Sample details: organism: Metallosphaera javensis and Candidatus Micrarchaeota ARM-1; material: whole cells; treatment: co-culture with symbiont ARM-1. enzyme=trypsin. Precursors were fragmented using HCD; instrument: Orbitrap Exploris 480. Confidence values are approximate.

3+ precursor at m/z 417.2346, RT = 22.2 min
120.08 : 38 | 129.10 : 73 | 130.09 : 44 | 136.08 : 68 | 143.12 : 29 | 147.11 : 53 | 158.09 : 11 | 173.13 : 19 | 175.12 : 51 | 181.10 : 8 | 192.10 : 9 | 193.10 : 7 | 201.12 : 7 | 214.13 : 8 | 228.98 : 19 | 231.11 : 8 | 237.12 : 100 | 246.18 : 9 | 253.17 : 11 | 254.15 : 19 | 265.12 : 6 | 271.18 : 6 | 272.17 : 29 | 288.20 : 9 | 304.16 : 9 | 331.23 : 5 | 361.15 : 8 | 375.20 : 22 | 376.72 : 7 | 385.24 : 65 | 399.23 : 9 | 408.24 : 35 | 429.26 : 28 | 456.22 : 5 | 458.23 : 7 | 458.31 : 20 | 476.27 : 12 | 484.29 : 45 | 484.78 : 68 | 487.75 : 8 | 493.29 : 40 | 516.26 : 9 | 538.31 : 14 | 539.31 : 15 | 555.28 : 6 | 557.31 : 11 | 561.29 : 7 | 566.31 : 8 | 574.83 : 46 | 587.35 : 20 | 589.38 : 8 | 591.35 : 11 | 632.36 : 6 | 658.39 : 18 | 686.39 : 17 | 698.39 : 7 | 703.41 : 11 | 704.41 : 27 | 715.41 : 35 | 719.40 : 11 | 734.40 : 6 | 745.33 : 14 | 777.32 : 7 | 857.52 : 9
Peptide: TYQK[Methyl]QEGLLR [0.90]
PTMs: methylation on K4 | Formula: C55H92N16O17 | Theoretical neutral mass: 1248.6826 Da | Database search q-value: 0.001 | Precursor neutral mass: 1248.682 Da | Residues the ladder does not order: G7-L8
What each peak is:
m/z 136.08: immonium Y
m/z 158.09: y_1-NH3
m/z 175.12: y_1
m/z 237.12: a_2
m/z 265.12: b_2
m/z 271.18: y_2-NH3
m/z 288.20: y_2
m/z 399.23: internal QK[Methyl]Q
m/z 429.26: y_7²⁺
m/z 458.31: y_4
m/z 484.29: y_8-H2O²⁺
m/z 484.78: y_8-NH3²⁺
m/z 493.29: y_8²⁺
m/z 566.31: y_9-NH3²⁺
m/z 574.83: y_9²⁺
m/z 587.35: y_5
m/z 698.39: y_6-NH3
m/z 715.41: y_6
m/z 857.52: y_7